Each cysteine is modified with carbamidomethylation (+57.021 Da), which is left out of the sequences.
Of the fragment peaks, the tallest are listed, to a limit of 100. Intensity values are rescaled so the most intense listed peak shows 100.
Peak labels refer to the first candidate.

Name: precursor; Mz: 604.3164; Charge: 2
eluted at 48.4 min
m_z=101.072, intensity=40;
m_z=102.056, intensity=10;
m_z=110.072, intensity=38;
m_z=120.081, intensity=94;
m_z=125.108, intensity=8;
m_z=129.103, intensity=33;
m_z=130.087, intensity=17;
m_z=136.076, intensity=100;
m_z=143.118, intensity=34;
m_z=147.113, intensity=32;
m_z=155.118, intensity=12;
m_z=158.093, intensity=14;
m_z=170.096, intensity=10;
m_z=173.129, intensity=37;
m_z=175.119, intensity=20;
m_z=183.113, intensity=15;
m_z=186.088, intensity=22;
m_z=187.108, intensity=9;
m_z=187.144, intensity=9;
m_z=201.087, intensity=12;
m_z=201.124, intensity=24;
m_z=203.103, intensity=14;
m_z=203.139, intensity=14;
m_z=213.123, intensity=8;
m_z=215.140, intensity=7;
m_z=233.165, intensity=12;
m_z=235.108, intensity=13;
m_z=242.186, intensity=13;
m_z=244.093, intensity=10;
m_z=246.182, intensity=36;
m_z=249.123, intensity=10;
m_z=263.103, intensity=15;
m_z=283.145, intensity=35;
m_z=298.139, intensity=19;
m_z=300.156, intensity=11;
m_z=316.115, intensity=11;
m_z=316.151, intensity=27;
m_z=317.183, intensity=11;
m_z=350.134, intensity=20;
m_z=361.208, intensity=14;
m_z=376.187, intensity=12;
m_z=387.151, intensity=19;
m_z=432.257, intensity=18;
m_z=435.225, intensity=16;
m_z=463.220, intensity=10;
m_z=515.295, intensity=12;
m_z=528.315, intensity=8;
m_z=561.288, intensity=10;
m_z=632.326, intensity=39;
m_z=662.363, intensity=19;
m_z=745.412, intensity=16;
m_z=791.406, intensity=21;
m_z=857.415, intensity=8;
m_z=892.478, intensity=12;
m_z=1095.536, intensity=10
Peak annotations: {"147.113": "y1 +K", "246.182": "y2 +V", "361.208": "y3 +D", "561.288": "y5 +EA", "632.326": "y6 +A", "745.412": "y7 +I", "892.478": "y8 +F", "201.124": "b2 +LS", "316.151": "b3 +D", "463.220": "b4 +F", "129.103": "y1-H2O", "130.087": "y1-NH3", "183.113": "b2-H2O", "298.139": "b3-H2O", "173.129": "a2", "435.225": "a4", "316.115": "EAD internal", "350.134": "SDF internal", "376.187": "DFI internal", "387.151": "AEAD internal", "102.056": "imm. E", "120.081": "imm. F"}
Ranking: {"LSDFIAEADVK": 0.99}
Mods: none | Calculated mass: 1206.6132 Da | Bond coverage: 8 of 10 | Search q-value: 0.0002 | Species: Equus caballus | Residues the ladder does not order: L1-S2, E7-A8

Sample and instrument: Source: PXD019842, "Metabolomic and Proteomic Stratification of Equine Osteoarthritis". The sample originates from Equus caballus. The sample: material: synovial fluid; extract: ProteoMiner depleted. Peptides were produced with trypsin as the protease. The data come from Q Exactive.